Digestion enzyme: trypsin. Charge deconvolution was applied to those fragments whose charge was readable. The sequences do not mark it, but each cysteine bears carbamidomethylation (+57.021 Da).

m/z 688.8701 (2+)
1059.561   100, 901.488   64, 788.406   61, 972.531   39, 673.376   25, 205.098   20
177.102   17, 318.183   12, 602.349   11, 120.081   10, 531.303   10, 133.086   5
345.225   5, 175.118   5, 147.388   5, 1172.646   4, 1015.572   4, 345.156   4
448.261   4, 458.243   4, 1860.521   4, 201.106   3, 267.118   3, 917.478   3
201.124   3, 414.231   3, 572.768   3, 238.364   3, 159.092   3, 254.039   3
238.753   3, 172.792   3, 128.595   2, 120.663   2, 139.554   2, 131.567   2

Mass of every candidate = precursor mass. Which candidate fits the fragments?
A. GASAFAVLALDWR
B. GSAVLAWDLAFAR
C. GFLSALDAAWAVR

C, sequence GFLSALDAAWAVR.

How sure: near certain, 99%
Peak labels:
- y_1, 175.118
- y_3, 345.225
- y_4, 531.303
- y_5, 602.349
- y_6, 673.376
- y_7, 788.406
- y_8, 901.488
- y_9, 972.531
- y_10, 1059.561
- y_11, 1172.646
- b_2, 205.098
- b_3, 318.183
- b_5-H2O, 458.243
- a_2, 177.102
- int LS, 201.124
- immonium F, 120.081
- immonium W, 159.092